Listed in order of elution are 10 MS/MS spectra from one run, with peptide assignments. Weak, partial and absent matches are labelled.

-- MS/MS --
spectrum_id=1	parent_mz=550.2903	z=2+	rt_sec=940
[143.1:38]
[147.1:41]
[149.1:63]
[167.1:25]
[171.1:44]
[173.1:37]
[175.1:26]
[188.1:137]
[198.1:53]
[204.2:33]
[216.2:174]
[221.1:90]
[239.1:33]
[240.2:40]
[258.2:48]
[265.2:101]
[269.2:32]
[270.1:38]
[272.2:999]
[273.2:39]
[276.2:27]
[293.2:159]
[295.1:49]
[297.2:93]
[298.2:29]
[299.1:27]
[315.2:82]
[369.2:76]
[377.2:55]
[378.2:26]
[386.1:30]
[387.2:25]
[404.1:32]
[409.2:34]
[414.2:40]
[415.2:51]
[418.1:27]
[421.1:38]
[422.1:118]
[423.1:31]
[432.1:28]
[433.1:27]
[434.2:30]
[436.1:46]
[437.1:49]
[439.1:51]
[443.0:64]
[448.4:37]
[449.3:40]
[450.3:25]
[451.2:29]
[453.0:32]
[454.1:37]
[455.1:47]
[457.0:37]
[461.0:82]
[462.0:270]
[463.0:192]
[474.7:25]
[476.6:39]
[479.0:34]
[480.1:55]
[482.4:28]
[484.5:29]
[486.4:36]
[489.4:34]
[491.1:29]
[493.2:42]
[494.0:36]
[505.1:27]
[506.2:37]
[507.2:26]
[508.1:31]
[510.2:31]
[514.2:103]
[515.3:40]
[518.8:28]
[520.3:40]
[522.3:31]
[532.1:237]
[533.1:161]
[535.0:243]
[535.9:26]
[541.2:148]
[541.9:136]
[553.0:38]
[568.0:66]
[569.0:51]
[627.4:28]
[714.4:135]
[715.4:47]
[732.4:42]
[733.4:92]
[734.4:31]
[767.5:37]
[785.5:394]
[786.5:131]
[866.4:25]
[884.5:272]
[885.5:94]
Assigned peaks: 147.1 (y1); 276.2 (y2); 377.2 (y3); 514.2 (y4); 627.4 (y5); 714.4 (y6); 785.5 (y7); 884.5 (y8); 216.2 (b2); 315.2 (b3); 258.2 (y2-H2O); 767.5 (y7-H2O); 198.1 (b2-H2O); 297.2 (b3-H2O); 369.2 (b4-NH3); 188.1 (a2); 541.2 (precursor-H2O++); 515.3 (y4 iso1); 715.4 (y6 iso1); 786.5 (y7 iso1); 885.5 (y8 iso1)
Candidates:
1) NTVASLHTEK (confidence 0.99)

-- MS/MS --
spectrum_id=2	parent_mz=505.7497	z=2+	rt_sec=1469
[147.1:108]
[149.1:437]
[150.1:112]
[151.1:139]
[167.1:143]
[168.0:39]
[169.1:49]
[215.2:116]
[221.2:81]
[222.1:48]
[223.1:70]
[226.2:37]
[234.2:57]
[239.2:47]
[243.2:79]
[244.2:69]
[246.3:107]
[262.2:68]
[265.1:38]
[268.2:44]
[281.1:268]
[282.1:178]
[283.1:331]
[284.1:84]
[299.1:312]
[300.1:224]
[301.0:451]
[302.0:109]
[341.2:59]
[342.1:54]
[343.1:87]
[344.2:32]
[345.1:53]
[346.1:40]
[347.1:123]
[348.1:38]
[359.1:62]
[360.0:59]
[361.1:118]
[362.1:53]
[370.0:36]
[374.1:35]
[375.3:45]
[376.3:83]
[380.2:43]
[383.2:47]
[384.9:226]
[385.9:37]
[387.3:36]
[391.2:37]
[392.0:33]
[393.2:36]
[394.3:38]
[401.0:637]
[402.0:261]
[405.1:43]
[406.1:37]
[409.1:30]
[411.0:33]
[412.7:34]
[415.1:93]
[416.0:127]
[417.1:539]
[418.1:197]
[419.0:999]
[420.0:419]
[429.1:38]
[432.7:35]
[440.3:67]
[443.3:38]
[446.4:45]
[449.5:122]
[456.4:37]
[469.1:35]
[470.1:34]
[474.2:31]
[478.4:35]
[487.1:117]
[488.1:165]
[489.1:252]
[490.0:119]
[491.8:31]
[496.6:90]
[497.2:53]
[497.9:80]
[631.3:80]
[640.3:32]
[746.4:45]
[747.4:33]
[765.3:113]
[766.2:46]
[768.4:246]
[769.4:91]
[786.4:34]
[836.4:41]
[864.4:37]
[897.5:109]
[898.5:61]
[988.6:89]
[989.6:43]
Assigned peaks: 147.1 (y1); 246.3 (y2); 631.3 (y5); 768.4 (y6); 384.9 (y6++); 897.5 (y7); 449.5 (y7++); 243.2 (b2); 765.3 (b6); 864.4 (b7); 215.2 (a2); 496.6 (precursor-H2O++); 766.2 (b6 iso1); 769.4 (y6 iso1); 898.5 (y7 iso1)
Candidates:
1) IEHSFEVK, carrying a sodium ion in place of a proton (+21.982 Da) at an undetermined site (confidence 0.90)

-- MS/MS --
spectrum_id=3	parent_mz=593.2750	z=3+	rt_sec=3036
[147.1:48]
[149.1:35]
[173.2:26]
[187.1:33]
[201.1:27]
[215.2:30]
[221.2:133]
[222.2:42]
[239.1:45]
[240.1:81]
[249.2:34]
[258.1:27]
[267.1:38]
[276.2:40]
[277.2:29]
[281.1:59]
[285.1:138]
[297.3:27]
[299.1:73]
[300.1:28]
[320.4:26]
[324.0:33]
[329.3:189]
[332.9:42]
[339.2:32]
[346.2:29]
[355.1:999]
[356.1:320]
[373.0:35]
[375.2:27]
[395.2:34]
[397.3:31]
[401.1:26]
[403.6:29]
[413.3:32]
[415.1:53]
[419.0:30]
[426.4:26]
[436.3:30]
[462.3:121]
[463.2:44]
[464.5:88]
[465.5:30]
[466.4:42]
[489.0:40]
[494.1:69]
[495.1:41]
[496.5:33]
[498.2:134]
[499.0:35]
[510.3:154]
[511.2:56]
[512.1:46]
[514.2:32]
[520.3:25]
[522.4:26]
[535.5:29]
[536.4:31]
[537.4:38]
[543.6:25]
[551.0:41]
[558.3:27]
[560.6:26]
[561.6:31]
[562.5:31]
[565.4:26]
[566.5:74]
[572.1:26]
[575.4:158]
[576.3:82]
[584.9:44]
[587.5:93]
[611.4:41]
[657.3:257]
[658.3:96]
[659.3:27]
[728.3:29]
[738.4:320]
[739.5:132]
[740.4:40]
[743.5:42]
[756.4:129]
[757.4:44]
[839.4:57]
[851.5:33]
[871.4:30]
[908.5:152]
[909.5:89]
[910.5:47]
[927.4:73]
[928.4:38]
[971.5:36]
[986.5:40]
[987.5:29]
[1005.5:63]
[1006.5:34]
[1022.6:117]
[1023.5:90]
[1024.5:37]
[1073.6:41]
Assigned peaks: 147.1 (y1); 276.2 (y2); 375.2 (y3); 462.3 (y4); 575.4 (y5); 738.4 (y6); 851.5 (y7); 908.5 (y8); 1022.6 (y9); 267.1 (b2); 395.2 (b3); 510.3 (b4); 657.3 (b5); 329.3 (b5++); 927.4 (b8); 464.5 (b8++); 239.1 (a2); 756.4 (b6 or y13++); 587.5 (precursor-H2O+++); 463.2 (y4 iso1); 511.2 (b4 iso1); 658.3 (b5 iso1); 739.5 (y6 iso1); 909.5 (y8 iso1); 928.4 (b8 iso1); 1023.5 (y9 iso1)
Candidates:
1) HEQDM[+15.9949]VNGIM[+31.9898]LSVEK (confidence 0.90)

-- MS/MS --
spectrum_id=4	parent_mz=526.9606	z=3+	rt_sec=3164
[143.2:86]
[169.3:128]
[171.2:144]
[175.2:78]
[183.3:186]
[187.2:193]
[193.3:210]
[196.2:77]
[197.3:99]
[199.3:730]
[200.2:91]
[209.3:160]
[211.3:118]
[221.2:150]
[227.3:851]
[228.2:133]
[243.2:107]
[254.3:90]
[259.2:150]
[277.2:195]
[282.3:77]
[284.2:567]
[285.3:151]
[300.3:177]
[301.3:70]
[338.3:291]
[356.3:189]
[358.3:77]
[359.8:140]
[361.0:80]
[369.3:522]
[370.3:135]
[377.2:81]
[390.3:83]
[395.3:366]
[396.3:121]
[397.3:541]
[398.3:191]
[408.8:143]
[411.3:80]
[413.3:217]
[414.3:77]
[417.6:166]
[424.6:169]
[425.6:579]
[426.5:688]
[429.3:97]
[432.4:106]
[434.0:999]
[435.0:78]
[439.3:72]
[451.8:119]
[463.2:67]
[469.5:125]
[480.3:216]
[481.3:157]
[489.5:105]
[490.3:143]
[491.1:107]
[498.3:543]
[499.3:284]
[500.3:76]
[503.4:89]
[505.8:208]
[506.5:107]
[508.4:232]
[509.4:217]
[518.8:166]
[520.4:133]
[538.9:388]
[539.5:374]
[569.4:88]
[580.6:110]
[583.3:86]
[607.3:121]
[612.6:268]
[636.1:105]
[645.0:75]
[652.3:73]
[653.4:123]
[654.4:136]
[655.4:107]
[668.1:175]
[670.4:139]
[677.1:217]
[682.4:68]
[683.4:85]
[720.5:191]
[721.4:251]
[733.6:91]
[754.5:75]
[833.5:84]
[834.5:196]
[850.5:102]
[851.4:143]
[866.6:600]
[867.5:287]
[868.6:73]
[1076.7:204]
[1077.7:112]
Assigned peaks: 175.2 (y1); 432.4 (y4); 569.4 (y5); 670.4 (y6); 866.6 (y8); 434.0 (y8++); 490.3 (y9++); 1076.7 (y10); 538.9 (y10++); 612.6 (y11++); 677.1 (y12++); 733.6 (y13++); 227.3 (b2); 356.3 (b3); 503.4 (b4); 505.8 (b9++); 652.3 (y6-H2O); 199.3 (a2); 653.4 (b12++ or y6-NH3); 867.5 (y8 iso1); 1077.7 (y10 iso1)
Candidates:
1) LLEM[+15.9949]PLPVTHSAVR (confidence 0.99)

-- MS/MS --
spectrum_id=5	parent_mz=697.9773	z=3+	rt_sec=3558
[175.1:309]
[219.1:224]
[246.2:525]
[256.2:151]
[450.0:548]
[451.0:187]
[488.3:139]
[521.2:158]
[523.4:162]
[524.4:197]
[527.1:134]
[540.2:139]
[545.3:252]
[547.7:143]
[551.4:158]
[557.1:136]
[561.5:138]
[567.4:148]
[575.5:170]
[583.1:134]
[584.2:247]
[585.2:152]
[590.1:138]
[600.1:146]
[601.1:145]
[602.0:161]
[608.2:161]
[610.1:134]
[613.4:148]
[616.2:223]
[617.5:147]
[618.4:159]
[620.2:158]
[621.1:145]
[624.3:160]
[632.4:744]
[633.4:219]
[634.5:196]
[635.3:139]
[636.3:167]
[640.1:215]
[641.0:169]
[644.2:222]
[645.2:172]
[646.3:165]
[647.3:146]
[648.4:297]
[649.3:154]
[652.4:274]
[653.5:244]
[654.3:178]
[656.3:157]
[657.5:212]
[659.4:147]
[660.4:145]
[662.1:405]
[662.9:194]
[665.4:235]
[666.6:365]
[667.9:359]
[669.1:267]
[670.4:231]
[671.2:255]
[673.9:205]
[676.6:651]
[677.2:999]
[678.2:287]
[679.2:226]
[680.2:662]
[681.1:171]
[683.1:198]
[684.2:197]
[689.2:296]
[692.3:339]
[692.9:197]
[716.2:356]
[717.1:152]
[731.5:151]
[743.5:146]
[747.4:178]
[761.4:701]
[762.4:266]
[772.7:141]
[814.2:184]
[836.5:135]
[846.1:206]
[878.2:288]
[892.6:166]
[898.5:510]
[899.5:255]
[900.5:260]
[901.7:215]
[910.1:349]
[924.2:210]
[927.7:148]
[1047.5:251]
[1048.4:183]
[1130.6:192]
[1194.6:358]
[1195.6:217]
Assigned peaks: no ion series assigned
Candidates: unidentified

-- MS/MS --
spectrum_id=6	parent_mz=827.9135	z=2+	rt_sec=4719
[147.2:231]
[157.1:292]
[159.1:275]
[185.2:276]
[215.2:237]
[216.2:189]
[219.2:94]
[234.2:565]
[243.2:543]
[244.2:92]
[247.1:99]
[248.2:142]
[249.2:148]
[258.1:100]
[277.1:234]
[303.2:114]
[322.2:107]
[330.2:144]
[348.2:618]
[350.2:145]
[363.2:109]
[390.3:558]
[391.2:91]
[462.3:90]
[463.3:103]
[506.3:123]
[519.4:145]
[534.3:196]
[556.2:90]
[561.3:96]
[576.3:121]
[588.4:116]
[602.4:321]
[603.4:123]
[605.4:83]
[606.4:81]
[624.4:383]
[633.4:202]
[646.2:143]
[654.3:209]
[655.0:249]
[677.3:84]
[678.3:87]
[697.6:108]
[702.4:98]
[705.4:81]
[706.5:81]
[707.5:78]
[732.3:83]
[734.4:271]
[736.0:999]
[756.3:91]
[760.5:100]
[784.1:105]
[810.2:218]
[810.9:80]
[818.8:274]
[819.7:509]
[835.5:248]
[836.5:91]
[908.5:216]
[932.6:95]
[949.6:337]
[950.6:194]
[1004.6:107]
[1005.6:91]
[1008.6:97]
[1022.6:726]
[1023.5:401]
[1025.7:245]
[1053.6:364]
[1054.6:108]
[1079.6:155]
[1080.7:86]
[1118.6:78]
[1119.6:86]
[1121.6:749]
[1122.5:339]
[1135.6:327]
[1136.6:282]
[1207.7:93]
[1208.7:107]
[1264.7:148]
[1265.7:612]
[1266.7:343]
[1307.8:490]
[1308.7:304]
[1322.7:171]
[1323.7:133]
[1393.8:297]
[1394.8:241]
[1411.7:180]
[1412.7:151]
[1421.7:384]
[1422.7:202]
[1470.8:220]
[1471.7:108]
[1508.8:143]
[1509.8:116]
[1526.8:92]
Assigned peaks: 147.2 (y1); 234.2 (y2); 390.3 (y4); 624.4 (y6); 908.5 (y9); 1022.6 (y10); 1121.6 (y11); 1307.8 (y12); 654.3 (y12++); 1470.8 (y13); 736.0 (y13++); 185.2 (b2); 348.2 (b3); 534.3 (b4); 633.4 (b5); 932.6 (b8); 1265.7 (b11); 1322.7 (b12); 1421.7 (b13); 1508.8 (b14); 705.4 (y7-H2O); 1004.6 (y10-H2O); 330.2 (b3-H2O); 157.1 (a2); 506.3 (a4); 605.4 (a5); 159.1 (imm(W)); 391.2 (y4 iso1); 1023.5 (y10 iso1); 1122.5 (y11 iso1); 1266.7 (b11 iso1); 1308.7 (y12 iso1); 1323.7 (b12 iso1); 1422.7 (b13 iso1); 1471.7 (y13 iso1); 1509.8 (b14 iso1)
Candidates:
1) ALYWVNGQVPDGVSK with a sodium ion in place of a proton (+21.982 Da) (unlocalised) (confidence 0.90)

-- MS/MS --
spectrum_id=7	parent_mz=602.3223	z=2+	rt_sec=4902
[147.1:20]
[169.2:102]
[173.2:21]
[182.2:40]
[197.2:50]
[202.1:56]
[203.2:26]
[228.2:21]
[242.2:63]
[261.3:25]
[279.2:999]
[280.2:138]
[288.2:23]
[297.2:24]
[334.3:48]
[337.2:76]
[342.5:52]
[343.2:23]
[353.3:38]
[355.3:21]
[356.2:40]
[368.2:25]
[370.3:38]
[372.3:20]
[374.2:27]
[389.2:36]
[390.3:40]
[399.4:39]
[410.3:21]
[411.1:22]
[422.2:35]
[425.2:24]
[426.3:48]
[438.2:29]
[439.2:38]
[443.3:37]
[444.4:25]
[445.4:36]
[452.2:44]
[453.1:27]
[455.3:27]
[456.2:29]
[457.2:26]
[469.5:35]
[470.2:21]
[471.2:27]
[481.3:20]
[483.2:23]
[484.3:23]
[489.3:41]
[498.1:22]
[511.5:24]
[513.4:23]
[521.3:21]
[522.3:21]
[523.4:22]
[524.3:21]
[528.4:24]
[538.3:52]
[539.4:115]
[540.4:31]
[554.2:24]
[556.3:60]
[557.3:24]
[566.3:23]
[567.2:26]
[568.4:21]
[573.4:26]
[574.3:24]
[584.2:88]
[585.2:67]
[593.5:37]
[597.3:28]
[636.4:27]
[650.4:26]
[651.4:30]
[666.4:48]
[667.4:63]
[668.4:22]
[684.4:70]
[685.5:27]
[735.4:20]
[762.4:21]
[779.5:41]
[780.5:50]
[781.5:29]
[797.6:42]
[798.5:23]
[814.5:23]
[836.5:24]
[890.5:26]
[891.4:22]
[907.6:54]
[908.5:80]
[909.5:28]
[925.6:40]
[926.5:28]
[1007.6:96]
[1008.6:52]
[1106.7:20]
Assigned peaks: 147.1 (y1); 261.3 (y2); 374.2 (y3); 489.3 (y4); 636.4 (y5); 735.4 (y6); 836.5 (y7); 1007.6 (y9); 1106.7 (y10); 197.2 (b2); 452.2 (b5-NH3); 169.2 (a2); 1008.6 (y9 iso1)
Candidates:
1) PVGNTVFDLNK (confidence 0.90)

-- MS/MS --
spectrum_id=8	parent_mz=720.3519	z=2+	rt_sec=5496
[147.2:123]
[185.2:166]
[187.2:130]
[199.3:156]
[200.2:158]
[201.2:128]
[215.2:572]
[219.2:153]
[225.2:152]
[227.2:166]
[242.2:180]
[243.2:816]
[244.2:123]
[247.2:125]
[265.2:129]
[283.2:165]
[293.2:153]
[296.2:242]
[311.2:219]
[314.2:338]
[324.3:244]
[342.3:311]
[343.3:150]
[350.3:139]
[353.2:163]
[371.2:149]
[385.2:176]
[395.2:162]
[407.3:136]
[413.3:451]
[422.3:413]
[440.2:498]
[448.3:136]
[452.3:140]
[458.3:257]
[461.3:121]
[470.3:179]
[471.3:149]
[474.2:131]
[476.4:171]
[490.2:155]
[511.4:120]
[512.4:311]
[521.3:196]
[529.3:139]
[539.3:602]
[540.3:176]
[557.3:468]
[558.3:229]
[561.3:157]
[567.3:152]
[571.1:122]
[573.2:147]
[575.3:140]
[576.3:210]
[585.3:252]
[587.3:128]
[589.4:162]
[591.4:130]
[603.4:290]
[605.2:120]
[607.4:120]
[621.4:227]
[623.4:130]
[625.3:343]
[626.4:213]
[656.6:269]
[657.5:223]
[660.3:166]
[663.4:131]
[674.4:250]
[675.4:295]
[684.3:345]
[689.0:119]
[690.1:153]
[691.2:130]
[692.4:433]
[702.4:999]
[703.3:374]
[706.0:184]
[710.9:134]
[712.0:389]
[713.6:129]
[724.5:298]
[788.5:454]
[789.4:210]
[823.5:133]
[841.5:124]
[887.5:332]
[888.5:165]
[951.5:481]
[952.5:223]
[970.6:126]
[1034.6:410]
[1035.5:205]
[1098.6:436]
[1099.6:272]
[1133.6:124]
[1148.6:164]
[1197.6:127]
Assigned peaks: 147.2 (y1); 512.4 (y4); 625.3 (y5); 788.5 (y6); 951.5 (y7); 476.4 (y7++); 1098.6 (y8); 1197.6 (y9); 243.2 (b2); 342.3 (b3); 200.2 (y2-H2O); 225.2 (b2-H2O); 324.3 (b3-H2O); 215.2 (a2); 314.2 (a3); 461.3 (a4); 789.4 (y6 iso1); 952.5 (y7 iso1); 1099.6 (y8 iso1)
Candidates:
1) ELVFYYLMM[+31.9898]AK (confidence 0.50)
2) ELVFYYLM[+31.9898]MAK (confidence 0.40)

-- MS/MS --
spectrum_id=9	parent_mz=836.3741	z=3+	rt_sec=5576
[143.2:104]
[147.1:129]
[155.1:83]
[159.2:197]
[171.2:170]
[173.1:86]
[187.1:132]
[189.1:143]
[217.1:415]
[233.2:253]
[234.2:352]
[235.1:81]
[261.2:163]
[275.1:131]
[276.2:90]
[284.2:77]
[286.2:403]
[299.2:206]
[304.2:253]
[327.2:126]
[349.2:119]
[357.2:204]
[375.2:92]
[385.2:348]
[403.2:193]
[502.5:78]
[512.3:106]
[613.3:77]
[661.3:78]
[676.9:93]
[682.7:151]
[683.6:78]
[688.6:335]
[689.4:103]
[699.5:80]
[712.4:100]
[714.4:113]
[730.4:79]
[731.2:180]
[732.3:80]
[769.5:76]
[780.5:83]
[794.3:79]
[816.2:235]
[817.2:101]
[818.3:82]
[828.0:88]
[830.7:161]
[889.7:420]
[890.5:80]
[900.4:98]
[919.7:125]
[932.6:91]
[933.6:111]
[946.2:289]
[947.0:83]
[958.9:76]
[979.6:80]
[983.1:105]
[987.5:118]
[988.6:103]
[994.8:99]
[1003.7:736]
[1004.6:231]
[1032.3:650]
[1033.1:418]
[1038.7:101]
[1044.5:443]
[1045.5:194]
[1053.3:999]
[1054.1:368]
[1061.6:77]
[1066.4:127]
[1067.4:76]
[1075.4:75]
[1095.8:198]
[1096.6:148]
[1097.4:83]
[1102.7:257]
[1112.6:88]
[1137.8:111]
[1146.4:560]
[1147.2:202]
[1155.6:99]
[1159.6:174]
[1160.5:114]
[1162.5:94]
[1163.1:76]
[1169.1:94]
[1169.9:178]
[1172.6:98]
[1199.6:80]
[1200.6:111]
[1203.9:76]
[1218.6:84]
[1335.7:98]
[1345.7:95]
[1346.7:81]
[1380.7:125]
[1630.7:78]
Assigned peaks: no ion series assigned
Candidates: none found

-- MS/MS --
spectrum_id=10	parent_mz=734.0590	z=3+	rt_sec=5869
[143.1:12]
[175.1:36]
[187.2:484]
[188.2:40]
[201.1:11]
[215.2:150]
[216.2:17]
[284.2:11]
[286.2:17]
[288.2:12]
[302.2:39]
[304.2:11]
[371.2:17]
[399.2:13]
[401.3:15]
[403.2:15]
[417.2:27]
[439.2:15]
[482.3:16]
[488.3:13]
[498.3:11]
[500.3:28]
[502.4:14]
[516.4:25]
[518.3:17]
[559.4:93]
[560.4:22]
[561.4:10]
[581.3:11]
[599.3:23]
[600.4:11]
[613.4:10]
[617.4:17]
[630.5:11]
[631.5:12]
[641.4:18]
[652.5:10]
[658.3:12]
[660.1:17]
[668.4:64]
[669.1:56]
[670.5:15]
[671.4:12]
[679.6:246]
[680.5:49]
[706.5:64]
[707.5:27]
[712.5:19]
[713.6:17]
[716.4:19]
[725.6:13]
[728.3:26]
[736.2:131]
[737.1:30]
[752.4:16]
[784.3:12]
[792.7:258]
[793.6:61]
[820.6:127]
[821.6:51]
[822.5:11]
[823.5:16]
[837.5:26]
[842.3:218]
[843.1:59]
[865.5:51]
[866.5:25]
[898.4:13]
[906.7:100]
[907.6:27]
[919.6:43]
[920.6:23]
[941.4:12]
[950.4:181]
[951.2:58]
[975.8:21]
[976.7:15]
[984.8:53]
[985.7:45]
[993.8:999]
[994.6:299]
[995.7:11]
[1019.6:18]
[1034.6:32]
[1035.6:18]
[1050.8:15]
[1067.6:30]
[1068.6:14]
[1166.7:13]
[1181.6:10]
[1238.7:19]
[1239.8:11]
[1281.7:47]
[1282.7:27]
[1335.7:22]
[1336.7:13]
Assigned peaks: no ion series assigned
Candidates: unidentified

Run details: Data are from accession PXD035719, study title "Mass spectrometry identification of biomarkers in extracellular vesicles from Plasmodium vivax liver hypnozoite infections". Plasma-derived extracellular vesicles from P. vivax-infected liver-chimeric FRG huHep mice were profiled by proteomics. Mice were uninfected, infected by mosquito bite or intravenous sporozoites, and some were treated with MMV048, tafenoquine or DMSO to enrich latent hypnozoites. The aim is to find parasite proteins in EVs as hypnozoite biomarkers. Plasma EVs isolated by size-exclusion chromatography, digested with PreOmics kit, analysed on EASY-nLC 1200 with Orbitrap Fusion Lumos, DDA, 90 min gradient. Experimental condition: material: plasma extracellular vesicles. The proteins had been digested by trypsin. The mass spectrometer used was Orbitrap Fusion Lumos, with HCD as the fragmentation method. Low-resolution MS/MS; allow 0.5 m/z on fragment masses.